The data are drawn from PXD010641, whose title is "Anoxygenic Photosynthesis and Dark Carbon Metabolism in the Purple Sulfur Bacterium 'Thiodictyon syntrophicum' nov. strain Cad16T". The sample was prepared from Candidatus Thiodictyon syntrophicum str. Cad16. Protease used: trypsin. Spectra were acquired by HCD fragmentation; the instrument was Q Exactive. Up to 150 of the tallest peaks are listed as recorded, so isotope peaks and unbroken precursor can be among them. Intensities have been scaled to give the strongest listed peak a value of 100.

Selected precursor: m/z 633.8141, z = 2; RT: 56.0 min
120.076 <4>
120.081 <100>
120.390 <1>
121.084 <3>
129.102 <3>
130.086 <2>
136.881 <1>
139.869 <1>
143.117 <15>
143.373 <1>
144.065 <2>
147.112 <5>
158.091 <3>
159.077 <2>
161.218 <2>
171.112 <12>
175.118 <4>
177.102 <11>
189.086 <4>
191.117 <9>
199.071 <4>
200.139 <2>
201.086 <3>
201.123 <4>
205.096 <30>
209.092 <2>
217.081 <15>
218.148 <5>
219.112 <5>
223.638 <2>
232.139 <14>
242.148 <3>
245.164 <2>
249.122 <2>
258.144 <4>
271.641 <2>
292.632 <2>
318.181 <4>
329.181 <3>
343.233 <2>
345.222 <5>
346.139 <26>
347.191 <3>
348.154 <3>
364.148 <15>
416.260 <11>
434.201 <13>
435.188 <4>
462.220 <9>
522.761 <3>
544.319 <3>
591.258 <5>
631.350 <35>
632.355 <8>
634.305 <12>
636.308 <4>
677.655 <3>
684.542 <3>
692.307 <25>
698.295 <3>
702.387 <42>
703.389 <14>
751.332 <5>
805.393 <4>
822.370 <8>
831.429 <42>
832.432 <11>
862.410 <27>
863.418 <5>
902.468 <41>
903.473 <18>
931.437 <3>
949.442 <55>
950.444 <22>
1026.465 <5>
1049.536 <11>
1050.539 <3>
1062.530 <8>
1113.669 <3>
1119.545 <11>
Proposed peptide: FGLSGLTEDEAK (0.99)
Molecular formula: C55H87N13O21; Calculated mass: 1265.6139 Da; Protein: Light-harvesting protein (THSYN_31140, A0A2K8UJN5); Position in protein: 7-18; Measured neutral mass: 1265.614 Da
Peak annotations: 147.11 -> y1 | 218.15 -> y2 | 347.19 -> y3 | 462.22 -> y4 | 591.26 -> y5 | 692.31 -> y6 | 805.39 -> y7 | 862.41 -> y8 | 949.44 -> y9 | 1062.53 -> y10 | 1119.55 -> y11 | 205.10 -> b2 | 318.18 -> b3 | 129.10 -> y1-H2O | 130.09 -> y1-NH3 | 200.14 -> y2-H2O | 201.12 -> y2-NH3 | 329.18 -> y3-H2O | 931.44 -> y9-H2O | 522.76 -> y10-H2O(2+) | 177.10 -> a2 | 143.12 -> int(GL-CO) | 171.11 -> int(GL) | 201.09 -> int(EA) | 258.14 -> int(GLS) | 120.08 -> imm. F | 121.08 -> imm. F+i | 863.42 -> y8+i | 950.44 -> y9+i